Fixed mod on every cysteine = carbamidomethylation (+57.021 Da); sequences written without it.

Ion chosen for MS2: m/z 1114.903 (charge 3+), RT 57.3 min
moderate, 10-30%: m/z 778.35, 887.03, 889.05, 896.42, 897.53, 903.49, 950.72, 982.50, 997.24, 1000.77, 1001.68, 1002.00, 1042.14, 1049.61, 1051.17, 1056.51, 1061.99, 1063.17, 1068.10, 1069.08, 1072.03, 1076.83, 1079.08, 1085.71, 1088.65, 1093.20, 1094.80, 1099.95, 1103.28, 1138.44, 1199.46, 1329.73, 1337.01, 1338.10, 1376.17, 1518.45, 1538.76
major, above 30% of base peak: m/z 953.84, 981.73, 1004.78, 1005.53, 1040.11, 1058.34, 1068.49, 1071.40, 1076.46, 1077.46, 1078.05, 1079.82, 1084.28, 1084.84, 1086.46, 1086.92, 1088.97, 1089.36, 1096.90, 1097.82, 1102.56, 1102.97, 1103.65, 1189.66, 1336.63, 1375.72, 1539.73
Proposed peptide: DLLYKDHNSDQKFSITTFSPAGVAITSTGTK
Match confidence: 0.90
Lower-ranked matches: none found
Mods: none | Intensity explained: 21% | Backbone bonds with an ion: 9 of 30 | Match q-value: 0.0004 | Observed mass: 3341.687 Da
Peak labels: 778.35 (y8), 953.84 (b16^2), 1068.49 (b9-H2O or b18-H2O^2), 1071.40 (y21^2), 1077.46 (b18^2), 1086.46 (b9), 1102.56 (y12), 1189.66 (y13), 1329.73 (b11), 1336.63 (y14), 1538.76 (y16)

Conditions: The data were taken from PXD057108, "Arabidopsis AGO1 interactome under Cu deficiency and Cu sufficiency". The origin of the sample is Arabidopsis thaliana. Enzymatic digestion was performed using trypsin. Mass spectrometer Orbitrap Fusion, fragmentation CID. Low-resolution MS/MS; allow 0.5 m/z on fragment masses.